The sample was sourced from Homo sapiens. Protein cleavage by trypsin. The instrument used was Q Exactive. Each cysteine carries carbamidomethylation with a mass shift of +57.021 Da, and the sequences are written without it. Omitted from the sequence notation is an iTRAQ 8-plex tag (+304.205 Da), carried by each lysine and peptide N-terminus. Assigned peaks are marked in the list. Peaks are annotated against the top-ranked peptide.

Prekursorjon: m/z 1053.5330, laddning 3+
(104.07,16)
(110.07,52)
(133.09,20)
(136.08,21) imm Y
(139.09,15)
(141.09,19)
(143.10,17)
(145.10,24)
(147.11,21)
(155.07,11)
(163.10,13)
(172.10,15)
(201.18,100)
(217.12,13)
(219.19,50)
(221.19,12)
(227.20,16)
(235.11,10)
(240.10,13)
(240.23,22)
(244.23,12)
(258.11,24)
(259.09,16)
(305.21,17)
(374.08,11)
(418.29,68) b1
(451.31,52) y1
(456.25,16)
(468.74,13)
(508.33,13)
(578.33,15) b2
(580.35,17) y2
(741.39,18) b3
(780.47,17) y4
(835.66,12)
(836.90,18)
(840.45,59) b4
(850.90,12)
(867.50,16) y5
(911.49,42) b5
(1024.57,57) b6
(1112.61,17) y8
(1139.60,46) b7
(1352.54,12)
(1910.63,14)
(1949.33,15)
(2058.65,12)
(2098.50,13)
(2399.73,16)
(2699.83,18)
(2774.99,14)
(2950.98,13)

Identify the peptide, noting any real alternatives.
LCYVALDFEQEMATAASSSSLEK
Posterior probability: 99%

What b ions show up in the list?
b1, b2, b3, b4, b5, b6 and b7.

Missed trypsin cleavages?
No missed cleavages.

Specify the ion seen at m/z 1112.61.
mz=1112.61; ion=y8; description=the last 8 residues (ASSSSLEK), charge 1+

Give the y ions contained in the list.
y1, y2, y4, y5 and y8.